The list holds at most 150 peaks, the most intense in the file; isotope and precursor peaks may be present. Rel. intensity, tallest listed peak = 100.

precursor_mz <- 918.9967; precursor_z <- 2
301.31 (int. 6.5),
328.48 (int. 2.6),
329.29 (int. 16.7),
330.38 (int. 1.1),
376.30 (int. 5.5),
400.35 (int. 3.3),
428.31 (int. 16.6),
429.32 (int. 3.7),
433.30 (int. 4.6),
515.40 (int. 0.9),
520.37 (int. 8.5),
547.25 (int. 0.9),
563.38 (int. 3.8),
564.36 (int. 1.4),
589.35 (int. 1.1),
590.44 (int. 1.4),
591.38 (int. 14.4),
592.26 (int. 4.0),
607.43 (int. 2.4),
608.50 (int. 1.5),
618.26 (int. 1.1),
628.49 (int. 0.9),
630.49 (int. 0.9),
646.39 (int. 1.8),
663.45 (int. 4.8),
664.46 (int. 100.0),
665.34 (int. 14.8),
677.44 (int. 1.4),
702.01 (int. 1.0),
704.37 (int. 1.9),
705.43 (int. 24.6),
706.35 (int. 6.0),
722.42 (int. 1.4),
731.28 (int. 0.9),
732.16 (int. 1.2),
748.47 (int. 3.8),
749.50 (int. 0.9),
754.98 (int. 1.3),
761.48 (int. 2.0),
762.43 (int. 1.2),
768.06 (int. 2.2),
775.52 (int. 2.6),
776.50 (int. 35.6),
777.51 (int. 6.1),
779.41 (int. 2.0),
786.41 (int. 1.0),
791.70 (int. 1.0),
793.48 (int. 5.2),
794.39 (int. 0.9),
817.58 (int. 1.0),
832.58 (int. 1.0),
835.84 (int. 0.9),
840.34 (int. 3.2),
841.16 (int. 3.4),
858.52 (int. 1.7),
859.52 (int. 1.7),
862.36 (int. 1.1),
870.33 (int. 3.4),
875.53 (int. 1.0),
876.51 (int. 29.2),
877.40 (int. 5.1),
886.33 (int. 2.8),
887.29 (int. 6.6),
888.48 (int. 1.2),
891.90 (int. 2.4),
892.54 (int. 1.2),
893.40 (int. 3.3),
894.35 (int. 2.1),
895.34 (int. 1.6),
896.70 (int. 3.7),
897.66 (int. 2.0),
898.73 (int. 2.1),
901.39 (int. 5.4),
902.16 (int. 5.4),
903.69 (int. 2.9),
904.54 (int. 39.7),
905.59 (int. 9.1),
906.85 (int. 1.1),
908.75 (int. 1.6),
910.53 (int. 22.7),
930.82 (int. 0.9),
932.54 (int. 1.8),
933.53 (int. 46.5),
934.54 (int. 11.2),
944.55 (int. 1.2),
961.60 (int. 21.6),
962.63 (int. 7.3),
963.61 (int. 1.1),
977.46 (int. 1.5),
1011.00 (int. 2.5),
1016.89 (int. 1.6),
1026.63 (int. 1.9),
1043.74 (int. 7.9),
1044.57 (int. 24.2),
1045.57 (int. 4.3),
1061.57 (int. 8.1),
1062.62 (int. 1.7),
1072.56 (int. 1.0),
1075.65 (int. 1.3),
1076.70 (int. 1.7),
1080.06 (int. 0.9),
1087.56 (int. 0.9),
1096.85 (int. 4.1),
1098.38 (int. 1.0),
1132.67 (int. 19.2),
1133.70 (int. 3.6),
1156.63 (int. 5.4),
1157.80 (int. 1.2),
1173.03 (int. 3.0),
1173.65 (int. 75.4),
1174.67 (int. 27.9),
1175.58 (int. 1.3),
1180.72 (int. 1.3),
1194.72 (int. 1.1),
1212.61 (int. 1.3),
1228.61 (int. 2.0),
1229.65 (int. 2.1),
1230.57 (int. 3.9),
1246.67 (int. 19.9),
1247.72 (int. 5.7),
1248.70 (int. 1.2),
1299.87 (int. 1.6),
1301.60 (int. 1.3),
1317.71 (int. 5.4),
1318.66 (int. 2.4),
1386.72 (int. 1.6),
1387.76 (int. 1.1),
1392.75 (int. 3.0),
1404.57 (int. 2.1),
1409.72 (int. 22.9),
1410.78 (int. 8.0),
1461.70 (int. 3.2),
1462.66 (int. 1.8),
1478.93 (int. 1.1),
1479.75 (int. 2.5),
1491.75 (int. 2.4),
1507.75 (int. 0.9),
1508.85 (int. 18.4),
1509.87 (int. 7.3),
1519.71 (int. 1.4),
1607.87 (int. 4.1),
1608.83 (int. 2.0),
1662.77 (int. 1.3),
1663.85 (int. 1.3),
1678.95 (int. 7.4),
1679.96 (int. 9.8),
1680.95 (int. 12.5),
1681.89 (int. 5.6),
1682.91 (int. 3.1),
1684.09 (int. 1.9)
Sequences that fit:
* [TMT6plex]-VVYNAQGPN[Deamidated]GSSGK[TMT6plex] (prob. 0.99)
Elemental formula: C74[13C]8H131N19[15N]2O26
Calculated mass: 1835.9783 Da
Precursor error: +0.3 ppm
Intensity explained: 76%
Cleavages seen: 12 of 13
Order taken from the database: P8-N9
Interpreted peaks: a1 = 301.31, b1 = 329.29, y1 = 376.30, a2 = 400.35, b2 = 428.31, b2 isotope = 429.32, y2 = 433.30, y3 = 520.37, a3 = 563.38, b3 = 591.38, b3 isotope = 592.26, y4 = 607.43, y5 = 664.46, y5 isotope = 665.34, b4 = 705.43, b4 isotope = 706.35, a5 = 748.47, y6-H2O = 761.48, b5 = 776.50, b5 isotope = 777.51, y7 = 876.51, y7 isotope = 877.40, b6 = 904.54, b6 isotope = 905.59, y8 = 933.53, y8 isotope = 934.54, b7 = 961.60, b7 isotope = 962.63, y9-NH3 = 1044.57, y9-NH3 isotope = 1045.57, y9 = 1061.57, y9 isotope = 1062.62, y10 = 1132.67, y10 isotope = 1133.70, b9-NH3 = 1156.63, b9-NH3 isotope = 1157.80, b9 = 1173.65, b9 isotope = 1174.67, y11-H2O = 1228.61, y11-NH3 = 1229.65, b10 = 1230.57, y11 = 1246.67, y11 isotope = 1247.72, b11 = 1317.71, b11 isotope = 1318.66, y12-NH3 = 1392.75, y12 = 1409.72, y12 isotope = 1410.78, b13 = 1461.70, b13 isotope = 1462.66, y13-NH3 = 1491.75, y13 = 1508.85, y13 isotope = 1509.87

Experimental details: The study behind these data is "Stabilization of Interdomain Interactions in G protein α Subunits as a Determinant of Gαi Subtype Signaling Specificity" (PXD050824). Sample source (organism): Homo sapiens. Digestion enzyme: trypsin. Measured on Orbitrap Fusion (CID). MS2 resolution: low (0.5 m/z tolerance).